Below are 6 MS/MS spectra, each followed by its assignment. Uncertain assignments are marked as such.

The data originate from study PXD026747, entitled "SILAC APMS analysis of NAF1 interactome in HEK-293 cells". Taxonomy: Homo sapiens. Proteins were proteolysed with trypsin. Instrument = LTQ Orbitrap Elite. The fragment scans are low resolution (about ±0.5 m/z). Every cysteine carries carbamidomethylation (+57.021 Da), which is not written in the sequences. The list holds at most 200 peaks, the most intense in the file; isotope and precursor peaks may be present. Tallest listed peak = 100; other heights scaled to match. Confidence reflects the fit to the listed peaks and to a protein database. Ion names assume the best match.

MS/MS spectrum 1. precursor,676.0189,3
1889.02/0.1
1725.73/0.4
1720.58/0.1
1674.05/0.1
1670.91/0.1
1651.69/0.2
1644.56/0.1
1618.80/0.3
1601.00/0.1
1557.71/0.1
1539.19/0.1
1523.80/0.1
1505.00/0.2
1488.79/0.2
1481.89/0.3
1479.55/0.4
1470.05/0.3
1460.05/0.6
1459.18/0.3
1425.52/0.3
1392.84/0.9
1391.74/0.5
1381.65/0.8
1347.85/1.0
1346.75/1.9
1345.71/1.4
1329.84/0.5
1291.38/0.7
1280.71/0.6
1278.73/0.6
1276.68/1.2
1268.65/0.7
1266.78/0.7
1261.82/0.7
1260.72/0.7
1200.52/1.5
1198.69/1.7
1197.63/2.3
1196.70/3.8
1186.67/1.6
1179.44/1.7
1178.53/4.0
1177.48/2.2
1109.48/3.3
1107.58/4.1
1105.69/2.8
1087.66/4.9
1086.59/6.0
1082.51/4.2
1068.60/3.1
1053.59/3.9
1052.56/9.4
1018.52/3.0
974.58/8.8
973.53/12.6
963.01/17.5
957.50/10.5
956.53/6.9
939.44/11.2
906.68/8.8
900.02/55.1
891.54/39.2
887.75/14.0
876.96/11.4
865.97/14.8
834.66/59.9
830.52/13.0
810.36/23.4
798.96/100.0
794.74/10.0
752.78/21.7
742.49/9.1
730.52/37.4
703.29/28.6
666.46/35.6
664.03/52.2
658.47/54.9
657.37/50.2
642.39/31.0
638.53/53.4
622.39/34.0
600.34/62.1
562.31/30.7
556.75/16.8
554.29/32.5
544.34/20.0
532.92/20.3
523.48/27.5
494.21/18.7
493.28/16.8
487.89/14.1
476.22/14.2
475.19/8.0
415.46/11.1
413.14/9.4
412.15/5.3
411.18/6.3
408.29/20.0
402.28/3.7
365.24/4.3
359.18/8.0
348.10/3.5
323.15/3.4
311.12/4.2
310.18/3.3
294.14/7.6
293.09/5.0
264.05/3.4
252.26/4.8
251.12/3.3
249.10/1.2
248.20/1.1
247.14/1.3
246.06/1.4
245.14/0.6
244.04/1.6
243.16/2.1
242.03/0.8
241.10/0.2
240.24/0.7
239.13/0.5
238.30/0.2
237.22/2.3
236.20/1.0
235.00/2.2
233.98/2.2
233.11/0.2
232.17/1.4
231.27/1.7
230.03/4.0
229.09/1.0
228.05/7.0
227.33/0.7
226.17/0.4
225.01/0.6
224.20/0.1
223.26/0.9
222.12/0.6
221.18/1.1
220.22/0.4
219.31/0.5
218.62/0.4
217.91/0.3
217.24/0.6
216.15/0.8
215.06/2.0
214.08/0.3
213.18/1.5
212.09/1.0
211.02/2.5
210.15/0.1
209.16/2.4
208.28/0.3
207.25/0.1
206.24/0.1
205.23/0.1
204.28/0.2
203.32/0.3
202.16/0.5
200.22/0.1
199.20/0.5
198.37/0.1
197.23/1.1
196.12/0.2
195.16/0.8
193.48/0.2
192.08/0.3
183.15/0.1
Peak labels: 252.26 y2, 323.15 y3, 523.48 y5, 622.39 y6, 1018.52 y10, 742.49 y14^2+, 657.37 b6, 562.31 b10^2+, 703.29 b13^2+, 752.78 b14^2+, 887.75 b17^2+, 411.18 b4-17, 658.47 b12-18^2+
Leading candidate: LVSQDNFGFDLPAVEAATK(+4.03), 55%

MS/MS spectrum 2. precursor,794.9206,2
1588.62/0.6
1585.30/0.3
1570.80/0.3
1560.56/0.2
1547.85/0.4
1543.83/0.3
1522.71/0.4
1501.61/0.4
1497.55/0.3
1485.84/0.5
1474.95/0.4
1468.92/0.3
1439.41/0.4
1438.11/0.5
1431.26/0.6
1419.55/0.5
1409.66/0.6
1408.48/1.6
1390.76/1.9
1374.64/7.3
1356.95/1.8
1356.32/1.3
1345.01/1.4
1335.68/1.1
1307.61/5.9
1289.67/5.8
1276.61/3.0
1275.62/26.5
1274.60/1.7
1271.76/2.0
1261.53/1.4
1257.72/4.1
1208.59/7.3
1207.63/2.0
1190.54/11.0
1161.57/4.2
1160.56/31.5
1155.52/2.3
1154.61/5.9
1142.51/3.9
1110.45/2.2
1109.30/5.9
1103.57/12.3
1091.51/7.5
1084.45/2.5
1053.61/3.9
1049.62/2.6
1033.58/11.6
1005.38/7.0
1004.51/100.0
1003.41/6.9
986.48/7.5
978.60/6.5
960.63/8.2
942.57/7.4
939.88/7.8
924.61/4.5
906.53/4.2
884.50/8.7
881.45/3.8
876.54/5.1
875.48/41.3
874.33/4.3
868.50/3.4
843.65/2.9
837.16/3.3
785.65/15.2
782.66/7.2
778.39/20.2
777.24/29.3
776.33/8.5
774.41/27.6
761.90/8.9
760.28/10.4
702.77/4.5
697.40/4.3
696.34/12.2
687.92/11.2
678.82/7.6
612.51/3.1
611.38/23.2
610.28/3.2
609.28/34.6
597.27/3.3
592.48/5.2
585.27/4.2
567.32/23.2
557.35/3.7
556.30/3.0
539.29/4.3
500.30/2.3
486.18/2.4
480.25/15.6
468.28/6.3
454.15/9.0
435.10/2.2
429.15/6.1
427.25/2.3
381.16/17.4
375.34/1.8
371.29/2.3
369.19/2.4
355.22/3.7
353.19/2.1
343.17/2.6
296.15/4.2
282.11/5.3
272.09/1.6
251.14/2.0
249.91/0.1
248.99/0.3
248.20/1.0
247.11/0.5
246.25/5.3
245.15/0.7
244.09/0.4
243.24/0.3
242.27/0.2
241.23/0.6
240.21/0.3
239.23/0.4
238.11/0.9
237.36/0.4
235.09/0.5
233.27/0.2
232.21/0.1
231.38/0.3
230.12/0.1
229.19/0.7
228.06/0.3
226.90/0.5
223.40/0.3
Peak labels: 282.11 y2, 381.16 y3, 480.25 y4, 611.38 y5, 774.41 y6, 875.48 y7, 1004.51 y8, 1103.57 y9, 1160.56 y10, 1275.62 y11, 1374.64 y12, 687.92 y12^2+, 429.15 b4, 486.18 b5, 585.27 b6, 978.60 b9, 1208.59 b11, 1307.61 b12, 986.48 y8-18, 1142.51 y10-18, 296.15 b3-18, 468.28 b5-18, 567.32 b6-18, 696.34 b7-18, 1091.51 b10-18, 1190.54 b11-18, 1289.67 b12-18, 557.35 a6, 612.51 y5 isotope, 697.40 b7-18 isotope, 876.54 y7 isotope, 1005.38 y8 isotope, 1161.57 y10 isotope, 1276.61 y11 isotope
Leading candidate: LTVDGVETYMVVTR(+6.02), 99%
Share of listed intensity explained: 57%

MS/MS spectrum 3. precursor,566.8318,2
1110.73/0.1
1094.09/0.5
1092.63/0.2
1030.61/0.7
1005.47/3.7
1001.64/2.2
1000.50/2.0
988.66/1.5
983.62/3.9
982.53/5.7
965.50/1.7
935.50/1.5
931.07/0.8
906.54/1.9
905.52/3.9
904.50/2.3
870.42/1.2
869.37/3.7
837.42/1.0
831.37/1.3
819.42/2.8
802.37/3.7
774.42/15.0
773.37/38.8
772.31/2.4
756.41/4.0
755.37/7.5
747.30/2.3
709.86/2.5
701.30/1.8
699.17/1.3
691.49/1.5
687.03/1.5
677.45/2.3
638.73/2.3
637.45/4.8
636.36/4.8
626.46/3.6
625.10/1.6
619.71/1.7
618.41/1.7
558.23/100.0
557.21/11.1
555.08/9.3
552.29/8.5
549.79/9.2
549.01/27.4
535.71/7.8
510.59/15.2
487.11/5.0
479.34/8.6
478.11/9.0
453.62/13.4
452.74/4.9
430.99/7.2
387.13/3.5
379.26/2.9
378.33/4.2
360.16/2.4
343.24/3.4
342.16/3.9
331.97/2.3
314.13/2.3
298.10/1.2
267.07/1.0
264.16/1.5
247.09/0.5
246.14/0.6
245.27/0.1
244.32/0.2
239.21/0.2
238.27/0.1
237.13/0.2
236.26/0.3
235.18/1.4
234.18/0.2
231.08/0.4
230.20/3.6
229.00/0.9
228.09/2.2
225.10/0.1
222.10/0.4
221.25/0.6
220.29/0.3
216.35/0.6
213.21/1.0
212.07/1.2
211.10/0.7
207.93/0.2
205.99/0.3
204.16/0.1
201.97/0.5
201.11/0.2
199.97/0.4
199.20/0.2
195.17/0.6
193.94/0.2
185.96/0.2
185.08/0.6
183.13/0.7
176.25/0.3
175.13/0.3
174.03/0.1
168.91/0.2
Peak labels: 636.36 y5, 773.37 y6, 905.52 y7, 453.62 y7^2+, 510.59 y8^2+, 228.09 b2, 626.46 b5, 869.37 b7, 982.53 b8, 1001.64 y8-18, 342.16 b3-18, 558.23 p-18^2+, 774.42 y6 isotope, 870.42 b7 isotope, 906.54 y7 isotope, 983.62 b8 isotope
Leading candidate: LNK(+4.03)HEENLK(+4.03), 99%
Share of listed intensity explained: 51%

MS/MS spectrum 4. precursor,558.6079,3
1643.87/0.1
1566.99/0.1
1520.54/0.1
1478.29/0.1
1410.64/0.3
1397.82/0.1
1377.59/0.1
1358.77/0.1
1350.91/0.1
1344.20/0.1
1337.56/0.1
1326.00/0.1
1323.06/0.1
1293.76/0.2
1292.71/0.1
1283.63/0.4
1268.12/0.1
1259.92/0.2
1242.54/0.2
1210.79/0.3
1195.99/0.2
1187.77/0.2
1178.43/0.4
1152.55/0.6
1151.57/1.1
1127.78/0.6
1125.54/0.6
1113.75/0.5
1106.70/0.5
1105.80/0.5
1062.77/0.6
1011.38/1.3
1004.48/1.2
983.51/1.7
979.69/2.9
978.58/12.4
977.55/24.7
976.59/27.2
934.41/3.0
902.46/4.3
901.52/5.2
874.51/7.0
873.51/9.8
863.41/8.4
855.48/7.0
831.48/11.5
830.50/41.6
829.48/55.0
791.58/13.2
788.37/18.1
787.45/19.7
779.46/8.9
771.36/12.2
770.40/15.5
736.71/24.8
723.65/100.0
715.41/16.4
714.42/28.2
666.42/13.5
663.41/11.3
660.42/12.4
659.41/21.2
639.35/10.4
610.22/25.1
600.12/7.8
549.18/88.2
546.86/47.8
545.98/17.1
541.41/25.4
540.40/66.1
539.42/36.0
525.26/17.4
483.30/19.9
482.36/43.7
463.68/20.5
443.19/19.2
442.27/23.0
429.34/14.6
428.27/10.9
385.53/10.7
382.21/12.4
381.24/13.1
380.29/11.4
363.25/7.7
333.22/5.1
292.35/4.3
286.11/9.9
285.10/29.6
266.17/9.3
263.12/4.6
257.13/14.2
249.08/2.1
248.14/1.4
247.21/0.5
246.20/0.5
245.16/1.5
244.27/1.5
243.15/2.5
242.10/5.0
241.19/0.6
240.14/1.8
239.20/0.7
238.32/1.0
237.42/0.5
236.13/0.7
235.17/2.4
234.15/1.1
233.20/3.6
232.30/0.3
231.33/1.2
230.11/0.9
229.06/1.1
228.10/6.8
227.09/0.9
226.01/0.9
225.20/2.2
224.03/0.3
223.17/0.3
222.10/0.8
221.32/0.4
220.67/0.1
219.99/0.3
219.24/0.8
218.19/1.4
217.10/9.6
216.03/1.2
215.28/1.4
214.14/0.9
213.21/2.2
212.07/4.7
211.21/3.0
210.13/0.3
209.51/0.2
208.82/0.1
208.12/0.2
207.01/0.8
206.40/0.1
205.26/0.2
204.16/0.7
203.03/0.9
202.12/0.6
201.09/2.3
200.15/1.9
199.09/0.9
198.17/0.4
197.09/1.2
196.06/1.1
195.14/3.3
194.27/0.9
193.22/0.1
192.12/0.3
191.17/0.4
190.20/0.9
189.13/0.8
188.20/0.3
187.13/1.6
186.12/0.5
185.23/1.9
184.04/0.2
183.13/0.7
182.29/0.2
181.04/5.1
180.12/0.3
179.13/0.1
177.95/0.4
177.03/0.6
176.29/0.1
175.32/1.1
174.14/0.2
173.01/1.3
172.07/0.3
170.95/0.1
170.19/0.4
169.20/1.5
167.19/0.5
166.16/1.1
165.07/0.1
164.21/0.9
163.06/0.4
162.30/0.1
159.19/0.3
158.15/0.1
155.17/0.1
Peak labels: nothing assigned
Leading candidate: not identified

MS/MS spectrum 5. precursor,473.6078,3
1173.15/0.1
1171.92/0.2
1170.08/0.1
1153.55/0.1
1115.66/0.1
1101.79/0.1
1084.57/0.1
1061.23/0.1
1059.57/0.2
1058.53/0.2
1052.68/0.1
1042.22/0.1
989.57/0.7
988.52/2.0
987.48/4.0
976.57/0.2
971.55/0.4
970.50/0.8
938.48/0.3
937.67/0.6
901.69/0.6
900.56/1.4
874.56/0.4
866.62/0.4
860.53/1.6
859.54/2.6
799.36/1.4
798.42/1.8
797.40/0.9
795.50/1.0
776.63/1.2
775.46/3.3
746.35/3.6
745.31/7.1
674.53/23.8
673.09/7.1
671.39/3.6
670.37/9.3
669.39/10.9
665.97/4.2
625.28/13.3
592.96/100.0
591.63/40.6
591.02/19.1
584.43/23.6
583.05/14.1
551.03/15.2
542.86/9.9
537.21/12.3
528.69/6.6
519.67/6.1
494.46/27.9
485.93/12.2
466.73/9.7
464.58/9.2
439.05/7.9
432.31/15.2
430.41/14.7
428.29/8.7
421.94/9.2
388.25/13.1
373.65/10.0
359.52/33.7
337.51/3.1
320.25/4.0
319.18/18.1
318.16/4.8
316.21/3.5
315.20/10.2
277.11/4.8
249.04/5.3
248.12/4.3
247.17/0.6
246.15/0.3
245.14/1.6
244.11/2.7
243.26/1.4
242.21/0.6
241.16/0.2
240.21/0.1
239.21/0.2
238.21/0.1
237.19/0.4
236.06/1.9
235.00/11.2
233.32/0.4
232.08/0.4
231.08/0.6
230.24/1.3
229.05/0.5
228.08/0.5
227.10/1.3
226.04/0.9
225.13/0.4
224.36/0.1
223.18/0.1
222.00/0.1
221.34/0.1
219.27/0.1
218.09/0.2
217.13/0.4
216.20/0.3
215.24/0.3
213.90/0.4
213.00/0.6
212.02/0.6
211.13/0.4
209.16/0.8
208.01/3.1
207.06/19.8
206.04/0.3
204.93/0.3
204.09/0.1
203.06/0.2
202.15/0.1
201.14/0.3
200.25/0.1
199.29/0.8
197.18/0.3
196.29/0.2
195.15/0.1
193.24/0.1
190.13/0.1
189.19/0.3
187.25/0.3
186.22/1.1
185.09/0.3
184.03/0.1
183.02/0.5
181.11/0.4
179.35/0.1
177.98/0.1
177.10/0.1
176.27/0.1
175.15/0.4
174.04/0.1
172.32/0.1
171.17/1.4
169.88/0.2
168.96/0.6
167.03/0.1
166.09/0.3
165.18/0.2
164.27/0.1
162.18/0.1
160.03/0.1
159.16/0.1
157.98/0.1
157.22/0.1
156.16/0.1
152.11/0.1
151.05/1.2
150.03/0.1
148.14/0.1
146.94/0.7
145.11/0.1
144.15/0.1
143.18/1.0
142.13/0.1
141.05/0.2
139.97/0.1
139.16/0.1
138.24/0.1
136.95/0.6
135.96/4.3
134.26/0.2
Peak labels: 248.12 y2, 319.18 y3, 432.31 y4, 519.67 y9^2+, 592.96 y10^2+, 235.00 b2, 745.31 b6, 373.65 b6^2+, 859.54 b7, 430.41 b7^2+, 987.48 b8, 494.46 b8^2+, 551.03 b9^2+, 207.06 a2, 674.53 y11^2+ or y6, 135.96 Y immonium, 746.35 b6 isotope, 860.53 b7 isotope, 988.52 b8 isotope
Leading candidate: AYFHLLNQIAPK(+4.03), 99%
Share of listed intensity explained: 44%

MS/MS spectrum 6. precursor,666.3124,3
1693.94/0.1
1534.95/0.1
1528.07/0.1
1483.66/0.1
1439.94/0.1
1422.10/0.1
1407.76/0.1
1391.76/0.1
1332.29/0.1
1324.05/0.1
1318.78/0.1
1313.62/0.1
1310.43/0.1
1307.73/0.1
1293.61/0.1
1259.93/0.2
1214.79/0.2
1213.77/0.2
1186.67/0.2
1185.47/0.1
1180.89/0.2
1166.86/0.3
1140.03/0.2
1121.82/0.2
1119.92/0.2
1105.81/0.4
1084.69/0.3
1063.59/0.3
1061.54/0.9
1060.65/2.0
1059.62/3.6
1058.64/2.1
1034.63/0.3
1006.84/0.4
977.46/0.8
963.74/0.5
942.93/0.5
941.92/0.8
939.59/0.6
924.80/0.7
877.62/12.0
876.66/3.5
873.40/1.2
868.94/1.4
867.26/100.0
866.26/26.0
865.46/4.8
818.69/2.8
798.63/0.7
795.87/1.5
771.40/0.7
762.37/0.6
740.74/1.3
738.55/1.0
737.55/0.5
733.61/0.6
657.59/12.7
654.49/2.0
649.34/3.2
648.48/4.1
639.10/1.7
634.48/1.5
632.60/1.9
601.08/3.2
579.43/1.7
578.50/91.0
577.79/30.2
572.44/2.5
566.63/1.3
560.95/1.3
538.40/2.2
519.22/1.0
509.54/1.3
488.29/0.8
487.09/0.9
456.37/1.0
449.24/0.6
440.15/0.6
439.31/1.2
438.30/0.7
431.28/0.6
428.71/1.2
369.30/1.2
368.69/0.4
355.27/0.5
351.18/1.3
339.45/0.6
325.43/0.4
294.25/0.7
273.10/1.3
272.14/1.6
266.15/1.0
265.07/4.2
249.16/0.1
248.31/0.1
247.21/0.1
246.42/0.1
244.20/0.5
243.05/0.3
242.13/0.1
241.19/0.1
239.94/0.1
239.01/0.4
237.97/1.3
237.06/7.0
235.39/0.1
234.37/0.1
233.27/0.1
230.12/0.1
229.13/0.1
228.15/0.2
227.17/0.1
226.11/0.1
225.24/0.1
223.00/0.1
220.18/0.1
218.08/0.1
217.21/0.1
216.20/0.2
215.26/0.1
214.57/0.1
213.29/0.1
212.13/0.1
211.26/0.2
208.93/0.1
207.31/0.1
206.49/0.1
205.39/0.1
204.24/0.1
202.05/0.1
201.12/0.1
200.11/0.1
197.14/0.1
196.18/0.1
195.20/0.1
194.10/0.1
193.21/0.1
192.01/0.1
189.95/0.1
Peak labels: 877.62 y8, 818.69 y15^2+, 867.26 y16^2+, 578.50 y16^3+, 265.07 b2, 572.44 y16-18^3+, 865.46 b16-18^2+, 237.06 a2
Leading candidate: TYPGVMHSSCPQEMAAVK(+4.03), 85%
Share of listed intensity explained: 60%